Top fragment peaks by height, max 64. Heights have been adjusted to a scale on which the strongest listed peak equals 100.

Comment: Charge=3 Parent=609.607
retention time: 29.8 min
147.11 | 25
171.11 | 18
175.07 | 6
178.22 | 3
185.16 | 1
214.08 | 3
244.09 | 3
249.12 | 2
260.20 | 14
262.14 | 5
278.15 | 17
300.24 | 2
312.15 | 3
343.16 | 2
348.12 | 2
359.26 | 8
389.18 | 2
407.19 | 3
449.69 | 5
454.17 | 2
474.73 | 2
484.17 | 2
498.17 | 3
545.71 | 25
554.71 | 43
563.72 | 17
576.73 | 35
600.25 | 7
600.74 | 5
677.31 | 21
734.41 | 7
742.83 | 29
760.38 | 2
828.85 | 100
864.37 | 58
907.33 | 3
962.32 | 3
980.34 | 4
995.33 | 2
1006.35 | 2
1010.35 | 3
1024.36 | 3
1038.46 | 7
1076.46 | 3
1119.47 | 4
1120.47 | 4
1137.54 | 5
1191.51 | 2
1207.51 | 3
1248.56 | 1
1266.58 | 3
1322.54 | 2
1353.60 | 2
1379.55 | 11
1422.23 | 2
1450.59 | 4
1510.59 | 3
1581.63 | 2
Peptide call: VAGDMSEVGSRAEMEMK
Confidence: 99%
Molecular formula: C72H123N21O28S3; Explained intensity: 53%; Bond coverage: 10 of 16; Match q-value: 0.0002; Observed mass: 1825.799 Da; Order not fixed by the main ion series: G3-D4, G9-M14
What each peak is:
147.11 | 25 y1
171.11 | 18 b2
175.07 | 6 n/a
178.22 | 3 n/a
185.16 | 1 n/a
214.08 | 3 n/a
244.09 | 3 int(AGD)
249.12 | 2 n/a
260.20 | 14 n/a
262.14 | 5 n/a
278.15 | 17 y2
300.24 | 2 n/a
312.15 | 3 n/a
343.16 | 2 b4
348.12 | 2 int(MSE)
359.26 | 8 n/a
389.18 | 2 y3-H2O
407.19 | 3 y3
449.69 | 5 n/a
454.17 | 2 n/a
474.73 | 2 n/a
484.17 | 2 n/a
498.17 | 3 n/a
545.71 | 25 n/a
554.71 | 43 n/a
563.72 | 17 n/a
576.73 | 35 n/a
600.25 | 7 n/a
600.74 | 5 n/a
677.31 | 21 y12++
734.41 | 7 n/a
742.83 | 29 y13++
760.38 | 2 n/a
828.85 | 100 y15++
864.37 | 58 y16++
907.33 | 3 n/a
962.32 | 3 n/a
980.34 | 4 n/a
995.33 | 2 n/a
1006.35 | 2 n/a
1010.35 | 3 n/a
1024.36 | 3 n/a
1038.46 | 7 y9
1076.46 | 3 n/a
1119.47 | 4 n/a
1120.47 | 4 n/a
1137.54 | 5 y10
1191.51 | 2 n/a
1207.51 | 3 n/a
1248.56 | 1 y11-H2O
1266.58 | 3 y11
1322.54 | 2 n/a
1353.60 | 2 y12
1379.55 | 11 n/a
1422.23 | 2 n/a
1450.59 | 4 n/a
1510.59 | 3 n/a
1581.63 | 2 n/a

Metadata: Taxonomy: Mycolicibacterium smegmatis. The sample: material: cells; genotype: CarD-FLAG; treatment: anhydrotetracycline induction; dose: 1 ng/mL anhydrotetracycline; time: exponential phase (6 h); medium: Middlebrook 7H9 with 0.2% glycerol and 0.05% Tween 80; extract: anti-FLAG immunoprecipitation eluate. The digestion used trypsin. Instrument: Orbitrap Fusion Lumos; fragmentation: HCD.